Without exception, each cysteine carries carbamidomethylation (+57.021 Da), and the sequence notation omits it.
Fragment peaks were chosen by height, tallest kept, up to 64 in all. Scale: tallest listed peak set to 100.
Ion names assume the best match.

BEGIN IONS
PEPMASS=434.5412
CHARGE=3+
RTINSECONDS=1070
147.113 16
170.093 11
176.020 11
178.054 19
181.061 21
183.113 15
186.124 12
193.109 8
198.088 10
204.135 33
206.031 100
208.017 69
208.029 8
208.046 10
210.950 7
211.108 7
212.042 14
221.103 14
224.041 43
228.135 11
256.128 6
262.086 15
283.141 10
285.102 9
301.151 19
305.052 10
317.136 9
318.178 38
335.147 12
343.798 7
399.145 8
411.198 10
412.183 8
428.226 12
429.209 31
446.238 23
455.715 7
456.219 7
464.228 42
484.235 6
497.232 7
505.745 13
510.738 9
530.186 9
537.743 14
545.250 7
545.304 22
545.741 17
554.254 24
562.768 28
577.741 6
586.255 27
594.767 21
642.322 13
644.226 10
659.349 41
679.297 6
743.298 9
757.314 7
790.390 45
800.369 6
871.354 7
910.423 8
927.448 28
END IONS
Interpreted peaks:
147.113	y1
204.135	y2
318.178	y3
446.238	y4
545.304	y5
659.349	y6
790.390	y7
927.448	y8
464.228	y8^2
537.743	y9^2
594.767	y10^2
228.135	b2
757.314	b6
186.124	y2-18
301.151	y3-17
428.226	y4-18
429.209	y4-17
642.322	y6-17
910.423	y8-17
455.715	y8-17^2
505.745	y9-64^2
562.768	y10-64^2
586.255	y10-17^2
211.108	b2-17
262.086	int(NM[Oxidation])
285.102	int(M[Oxidation]H)
399.145	int(NM[Oxidation]H)
456.219	int(NVQN)
530.186	int(NM[Oxidation]HM)
Leading candidate: LNM[Oxidation]HMNVQNGK
Confidence: secure
Could also be: none
Modifications: oxidation on M3
Theoretical neutral mass: 1300.6016 Da
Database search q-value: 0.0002
Organism: Mus musculus
Observed mass: 1300.602 Da
Stretches of unproven order: none

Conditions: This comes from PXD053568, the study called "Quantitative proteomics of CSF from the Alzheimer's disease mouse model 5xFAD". Species: Mus musculus. Sample details: material: cerebrospinal fluid. Cleavage enzyme: trypsin. MS/MS on Q Exactive HF, fragmentation by HCD.